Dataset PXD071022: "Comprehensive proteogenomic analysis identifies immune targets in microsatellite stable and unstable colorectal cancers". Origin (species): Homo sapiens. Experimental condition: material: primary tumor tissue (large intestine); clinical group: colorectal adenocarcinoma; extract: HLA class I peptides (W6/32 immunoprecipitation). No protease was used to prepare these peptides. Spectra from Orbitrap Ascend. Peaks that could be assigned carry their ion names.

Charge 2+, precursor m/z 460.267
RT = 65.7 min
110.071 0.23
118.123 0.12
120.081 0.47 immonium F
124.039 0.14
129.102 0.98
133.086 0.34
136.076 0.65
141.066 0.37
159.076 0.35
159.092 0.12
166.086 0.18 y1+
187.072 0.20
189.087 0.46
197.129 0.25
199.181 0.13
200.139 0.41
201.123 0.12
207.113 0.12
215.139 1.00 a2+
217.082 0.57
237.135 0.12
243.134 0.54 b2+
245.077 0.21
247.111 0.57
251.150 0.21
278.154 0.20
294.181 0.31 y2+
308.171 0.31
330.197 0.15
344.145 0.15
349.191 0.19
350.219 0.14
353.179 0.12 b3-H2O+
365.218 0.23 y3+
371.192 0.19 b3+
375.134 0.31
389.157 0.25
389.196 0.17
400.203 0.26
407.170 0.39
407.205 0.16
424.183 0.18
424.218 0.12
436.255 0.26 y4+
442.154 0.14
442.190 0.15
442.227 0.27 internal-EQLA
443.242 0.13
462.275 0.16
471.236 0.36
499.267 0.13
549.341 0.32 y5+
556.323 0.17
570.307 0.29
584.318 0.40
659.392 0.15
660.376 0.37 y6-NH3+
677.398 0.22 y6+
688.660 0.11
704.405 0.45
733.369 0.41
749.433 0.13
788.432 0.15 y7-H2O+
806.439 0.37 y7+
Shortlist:
* LEQLAAKF [99%]
Modified residues: none; Molecular formula: C43H70N10O12; Share of listed intensity explained: 28%; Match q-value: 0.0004; Precursor neutral mass: 918.519 Da; Stretches of unproven order: none